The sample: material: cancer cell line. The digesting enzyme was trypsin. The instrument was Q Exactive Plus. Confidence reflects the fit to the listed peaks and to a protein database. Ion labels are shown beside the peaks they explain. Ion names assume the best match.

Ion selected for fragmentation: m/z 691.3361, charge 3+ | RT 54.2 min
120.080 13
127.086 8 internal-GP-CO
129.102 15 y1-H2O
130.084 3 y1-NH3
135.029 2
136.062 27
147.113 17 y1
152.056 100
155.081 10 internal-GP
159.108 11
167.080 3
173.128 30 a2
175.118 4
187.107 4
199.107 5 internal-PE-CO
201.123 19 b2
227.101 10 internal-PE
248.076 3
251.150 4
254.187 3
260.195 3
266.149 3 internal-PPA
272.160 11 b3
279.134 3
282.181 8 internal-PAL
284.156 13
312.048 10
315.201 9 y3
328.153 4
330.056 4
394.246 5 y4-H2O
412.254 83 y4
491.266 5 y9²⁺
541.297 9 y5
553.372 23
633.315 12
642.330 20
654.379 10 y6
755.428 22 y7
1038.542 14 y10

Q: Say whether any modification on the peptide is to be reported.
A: Yes, it has phosphorylation on S8.

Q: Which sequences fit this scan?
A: SLAAGGES[+79.9663]PALGPETLEPPAK
Match probability: 99%
Runners-up: n/a

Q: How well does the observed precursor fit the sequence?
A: The calculated m/z equals 691.3364; accordingly, the error equals -0.5 ppm.

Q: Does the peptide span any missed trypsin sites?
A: Zero missed sites.

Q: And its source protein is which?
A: MHC class II regulatory factor RFX1 (RFX1, P22670), residues 942 to 962.

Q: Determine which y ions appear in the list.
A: y1, y3, y4, y5, y6, y7, y9 and y10.